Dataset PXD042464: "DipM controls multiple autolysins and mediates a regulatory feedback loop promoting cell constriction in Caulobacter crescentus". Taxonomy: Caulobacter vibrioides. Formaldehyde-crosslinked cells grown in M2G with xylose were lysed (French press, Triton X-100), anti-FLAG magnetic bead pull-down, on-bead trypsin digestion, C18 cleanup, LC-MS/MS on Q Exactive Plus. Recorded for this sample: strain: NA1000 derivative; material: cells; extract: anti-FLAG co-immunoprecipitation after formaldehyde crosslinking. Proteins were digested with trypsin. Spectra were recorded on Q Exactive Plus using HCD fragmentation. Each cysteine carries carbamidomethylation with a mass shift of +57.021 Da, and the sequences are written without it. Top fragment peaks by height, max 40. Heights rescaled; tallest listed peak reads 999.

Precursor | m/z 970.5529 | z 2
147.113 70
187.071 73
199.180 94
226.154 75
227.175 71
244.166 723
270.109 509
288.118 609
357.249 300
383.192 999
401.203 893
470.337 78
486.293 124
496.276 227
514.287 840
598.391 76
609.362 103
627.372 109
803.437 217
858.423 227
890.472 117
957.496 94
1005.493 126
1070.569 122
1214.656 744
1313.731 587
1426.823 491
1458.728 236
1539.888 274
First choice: DATLIIVGDTTLEQILPK
Confidence: very high
Competing matches: -
Modifications: none
Monoisotopic mass: 1939.0878 Da
Intensity explained: 88%
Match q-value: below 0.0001
Taxon: Caulobacter vibrioides
Residues the ladder does not order: D1-A2, G8-E13
Annotation:
- b4-H2O, 383.192
- b4, 401.203
- b5, 514.287
- y11, 1214.656
- y2, 244.166
- b3, 288.118
- y12, 1313.731
- b3-H2O, 270.109
- y13, 1426.823
- y3, 357.249
- y14, 1539.888
- b5-H2O, 496.276
- a5, 486.293
- b6, 627.372
- b6-H2O, 609.362
- int LI-CO, 199.180
- y4, 470.337
- y5, 598.391
- y2-H2O, 226.154
- b2, 187.071
- int LI, 227.175
- y1, 147.113
Likely co-fragmented peptide: ANSASANDLYNNLTPDLQDSPGVVFER (3+), giving y7 803.437, y8 890.472, y9 1005.493, y13 1458.728